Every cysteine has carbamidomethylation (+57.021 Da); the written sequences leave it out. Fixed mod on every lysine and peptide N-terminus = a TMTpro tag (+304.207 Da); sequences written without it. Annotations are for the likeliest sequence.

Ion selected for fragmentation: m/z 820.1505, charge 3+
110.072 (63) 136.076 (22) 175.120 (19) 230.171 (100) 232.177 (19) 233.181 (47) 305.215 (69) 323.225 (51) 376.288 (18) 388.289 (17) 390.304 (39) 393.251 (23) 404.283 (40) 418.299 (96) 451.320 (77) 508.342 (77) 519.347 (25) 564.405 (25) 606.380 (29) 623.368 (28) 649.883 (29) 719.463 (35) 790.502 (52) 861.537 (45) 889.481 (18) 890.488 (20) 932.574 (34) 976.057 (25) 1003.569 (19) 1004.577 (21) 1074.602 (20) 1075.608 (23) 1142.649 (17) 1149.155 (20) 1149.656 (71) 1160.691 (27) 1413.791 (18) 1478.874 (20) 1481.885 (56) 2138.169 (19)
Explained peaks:
451.320	y1
508.342	y2
623.368	y3
649.883	y6(2+)
1413.791	y7
418.299	b1
519.347	b2
606.380	b3
719.463	b4
790.502	b5
861.537	b6
932.574	b7
1160.691	b9
976.057	b13(2+)
390.304	a1
305.215	intact tag
Peptide candidates:
* LTSLAAALDENKDGK (very strong)
Mods: only the fixed ones; Chemical formula: C89[13C]21H187N21[15N]6O34; Calculated mass: 2457.4260 Da; Precursor error: +1.5 ppm; Share of listed intensity explained: 48%; Bonds covered: 12 of 14; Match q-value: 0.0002; Source protein: Mitochondrial proton/calcium exchanger protein (LETM1, O95202); Protein positions: 668-682; Observed mass: 2457.430 Da

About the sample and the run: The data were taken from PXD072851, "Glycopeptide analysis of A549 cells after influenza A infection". Sample details: organism: Homo sapiens; influenza A virus; strain: A549; material: cells; fraction: F13. Proteolysis: trypsin. Method used for fragmentation: HCD.